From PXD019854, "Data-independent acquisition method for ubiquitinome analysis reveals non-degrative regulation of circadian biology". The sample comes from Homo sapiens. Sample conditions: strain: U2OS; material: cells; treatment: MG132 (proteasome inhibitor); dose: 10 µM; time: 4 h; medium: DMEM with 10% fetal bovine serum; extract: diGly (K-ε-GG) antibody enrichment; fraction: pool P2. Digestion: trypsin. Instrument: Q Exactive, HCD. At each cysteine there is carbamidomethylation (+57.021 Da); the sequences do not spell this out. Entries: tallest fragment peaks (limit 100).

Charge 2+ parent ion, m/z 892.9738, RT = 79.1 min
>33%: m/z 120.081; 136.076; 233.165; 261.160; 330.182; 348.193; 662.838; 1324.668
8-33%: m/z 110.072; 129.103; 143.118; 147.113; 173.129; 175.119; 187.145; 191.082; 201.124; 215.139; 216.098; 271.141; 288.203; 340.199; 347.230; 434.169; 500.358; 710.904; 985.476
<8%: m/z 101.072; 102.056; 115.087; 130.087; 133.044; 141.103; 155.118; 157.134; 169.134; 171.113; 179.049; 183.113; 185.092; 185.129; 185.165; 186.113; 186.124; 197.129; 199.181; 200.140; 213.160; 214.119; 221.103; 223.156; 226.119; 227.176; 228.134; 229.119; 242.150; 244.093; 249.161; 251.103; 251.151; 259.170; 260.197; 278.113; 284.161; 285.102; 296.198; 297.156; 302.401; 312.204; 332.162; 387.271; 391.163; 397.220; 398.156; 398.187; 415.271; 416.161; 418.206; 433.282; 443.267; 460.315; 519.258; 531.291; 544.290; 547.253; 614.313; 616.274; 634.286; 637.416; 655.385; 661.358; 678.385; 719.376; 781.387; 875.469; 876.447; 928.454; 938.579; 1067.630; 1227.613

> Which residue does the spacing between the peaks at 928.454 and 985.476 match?
Spacing 57.022 -> glycine (G), residue mass 57.021.

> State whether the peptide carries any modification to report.
Yes, the peptide has a diglycine remnant of ubiquitin on K6.

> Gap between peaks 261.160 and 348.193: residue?
The spacing of 87.033 matches serine (S), whose residue mass is 87.032.

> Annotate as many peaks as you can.
ion	m/z
y1	175.119
y3	418.206
y4	531.291
y6	781.387
y7	928.454
y8	985.476
y9	1227.613
y9++	614.313
y10	1324.668
y10++	662.838
y11++	719.376
b2	261.160
b3	348.193
b3-H2O	330.182
b4-H2O	443.267
a2	233.165
int(LS-CO)	173.129
int(LS-H2O)	183.113
int(LN-CO)	200.140
int(LS)	201.124
int(NE-CO)	216.098
int(LN)	228.134
int(NE)	244.093
int(SY)	251.103
int(PK(gg)-CO)	312.204
int(PK(gg))	340.199
int(PK(gg)G)	397.220
int(PK(gg)GF)	544.290
imm(E)	102.056
imm(F)	120.081
imm(Y)	136.076

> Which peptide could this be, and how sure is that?
FLSIPK(gg)GFSYLNER (0.99)

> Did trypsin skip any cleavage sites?
There are none.

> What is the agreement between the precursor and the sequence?
The mass error is +4.1 ppm, as the calculated m/z is 892.9701.

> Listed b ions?
b2 and b3.